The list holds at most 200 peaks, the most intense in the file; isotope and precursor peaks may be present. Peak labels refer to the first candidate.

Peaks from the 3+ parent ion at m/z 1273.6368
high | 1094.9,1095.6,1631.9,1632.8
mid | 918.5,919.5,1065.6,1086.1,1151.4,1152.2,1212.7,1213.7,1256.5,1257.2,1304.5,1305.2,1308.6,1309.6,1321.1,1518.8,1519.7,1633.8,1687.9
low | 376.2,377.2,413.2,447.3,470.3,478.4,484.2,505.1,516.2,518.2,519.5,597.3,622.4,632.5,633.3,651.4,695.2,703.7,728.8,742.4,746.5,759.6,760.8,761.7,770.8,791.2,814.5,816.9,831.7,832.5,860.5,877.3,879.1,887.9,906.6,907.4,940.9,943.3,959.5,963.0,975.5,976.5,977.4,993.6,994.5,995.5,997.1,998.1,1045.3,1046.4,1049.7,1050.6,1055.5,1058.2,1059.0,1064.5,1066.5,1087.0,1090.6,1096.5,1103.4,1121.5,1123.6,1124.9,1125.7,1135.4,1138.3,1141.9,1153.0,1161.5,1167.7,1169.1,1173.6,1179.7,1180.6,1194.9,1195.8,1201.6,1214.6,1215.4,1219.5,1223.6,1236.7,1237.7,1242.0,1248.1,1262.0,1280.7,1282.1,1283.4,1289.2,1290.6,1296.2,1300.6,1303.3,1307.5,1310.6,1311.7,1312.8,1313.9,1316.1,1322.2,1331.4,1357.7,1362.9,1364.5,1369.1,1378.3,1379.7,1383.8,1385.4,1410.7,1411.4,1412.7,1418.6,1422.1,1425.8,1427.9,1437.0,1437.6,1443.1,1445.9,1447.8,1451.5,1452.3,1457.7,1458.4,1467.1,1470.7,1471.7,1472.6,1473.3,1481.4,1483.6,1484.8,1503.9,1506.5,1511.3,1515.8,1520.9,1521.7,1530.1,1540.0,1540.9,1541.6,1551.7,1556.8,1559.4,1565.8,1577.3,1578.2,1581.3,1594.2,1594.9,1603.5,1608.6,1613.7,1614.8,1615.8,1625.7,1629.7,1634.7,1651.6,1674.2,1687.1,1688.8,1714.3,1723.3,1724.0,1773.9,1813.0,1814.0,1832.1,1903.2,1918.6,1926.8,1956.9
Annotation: y1 at 376.2; y2 at 447.3; y3 at 518.2; y4 at 632.5; y6 at 831.7; y7 at 918.5; y8 at 1065.6; y9 at 1212.7; y13 at 1540.0; y19++ at 1094.9; y20++ at 1151.4; y22++ at 1256.5; y23++ at 1321.1; y24++ at 1385.4; b6 at 906.6; b7 at 993.6; b8 at 1050.6; b9 at 1179.7; b10 at 1308.6; b12 at 1518.8; b13 at 1631.9; b23++ at 1304.5; b29++ at 1651.6; b15-NH3 at 1813.0; y1 iso1 at 377.2; y7 iso1 at 919.5; b7 iso1 at 994.5; y8 iso1 at 1066.5; y9 iso1 at 1213.7; b10 iso1 at 1309.6; b12 iso1 at 1519.7; y13 iso1 at 1540.9; b13 iso1 at 1632.8
Best candidate: [+229.1629]-QFQGTDSGEEPLLPTSESFGGNVFFSAQNAAK[+229.1629]
Confidence in the match: 0.99
PTMs: a TMT 6/10/11-plex tag on the N-terminus and a TMT 6/10/11-plex tag on K32
Monoisotopic mass: 3817.8841 Da
Mass error: +1.2 ppm
Explained intensity: 48%

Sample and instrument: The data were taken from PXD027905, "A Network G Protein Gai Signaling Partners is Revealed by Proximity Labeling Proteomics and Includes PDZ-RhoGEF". Organism of origin: Homo sapiens. The protease used was trypsin. These are CID spectra acquired on Orbitrap Fusion. Fragment masses are of low resolution, good to about 0.5 m/z.